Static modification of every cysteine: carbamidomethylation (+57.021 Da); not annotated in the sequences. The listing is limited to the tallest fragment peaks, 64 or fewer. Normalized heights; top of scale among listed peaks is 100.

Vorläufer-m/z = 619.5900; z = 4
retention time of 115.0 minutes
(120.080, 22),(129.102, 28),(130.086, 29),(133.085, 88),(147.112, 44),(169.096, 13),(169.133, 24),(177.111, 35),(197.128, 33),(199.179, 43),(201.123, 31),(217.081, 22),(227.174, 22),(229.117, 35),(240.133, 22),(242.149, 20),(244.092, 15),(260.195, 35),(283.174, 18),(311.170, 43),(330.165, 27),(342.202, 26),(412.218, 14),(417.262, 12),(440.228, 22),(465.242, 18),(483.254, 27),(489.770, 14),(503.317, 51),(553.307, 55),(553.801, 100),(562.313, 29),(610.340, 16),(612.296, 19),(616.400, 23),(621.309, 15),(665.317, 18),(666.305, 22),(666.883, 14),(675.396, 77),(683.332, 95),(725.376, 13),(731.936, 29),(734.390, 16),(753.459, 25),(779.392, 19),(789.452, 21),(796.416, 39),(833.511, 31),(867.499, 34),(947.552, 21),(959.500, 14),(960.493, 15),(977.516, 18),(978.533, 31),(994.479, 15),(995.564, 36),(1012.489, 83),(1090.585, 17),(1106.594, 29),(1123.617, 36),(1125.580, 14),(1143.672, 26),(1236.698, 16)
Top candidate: APVNTAELTDLLIQQNHIGSVIK selected as M+1, 90%
Elemental formula: C109H184N30O35
Calculated mass: 2473.3540 Da
Organism: Homo sapiens
Observed mass: 2474.331 Da (M+1 peak)
Peak annotations: {"y1": 147.112, "y2": 260.195, "y5": 503.317, "y6": 616.400, "y7": 753.459, "y8": 867.499, "y9": 995.564, "y10": 1123.617, "y10²⁺": 562.313, "y11": 1236.698, "y12²⁺": 675.396, "y13²⁺": 731.936, "y14²⁺": 789.452, "b2": 169.096, "b5": 483.254, "b7": 683.332, "b8": 796.416, "b10": 1012.489, "b11": 1125.580, "y1-H2O": 129.102, "y1-NH3": 130.086, "y9-NH3": 978.533, "y9-NH3²⁺": 489.770, "y10-NH3": 1106.594, "y10-H2O²⁺": 553.307, "y10-NH3²⁺": 553.801, "y11-NH3²⁺": 610.340, "y12-NH3²⁺": 666.883, "b5-H2O": 465.242, "b7-H2O": 665.317, "b7-NH3": 666.305, "b8-NH3": 779.392, "b10-H2O": 994.479, "b18-H2O²⁺": 977.516, "int(PV-CO)": 169.133, "int(PV)": 197.128, "int(LL-CO)": 199.179, "int(DL-CO)": 201.123, "int(TD)": 217.081, "int(LL)": 227.174, "int(DL)": 229.117, "int(IQ)": 242.149, "int(PVN)": 311.170, "int(LTD)": 330.165, "int(DLL)": 342.202, "int(PVNT)": 412.218, "int(PVNTAE)": 612.296}

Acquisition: Source species: Homo sapiens. Digestion protease: trypsin. Precursors were fragmented using HCD.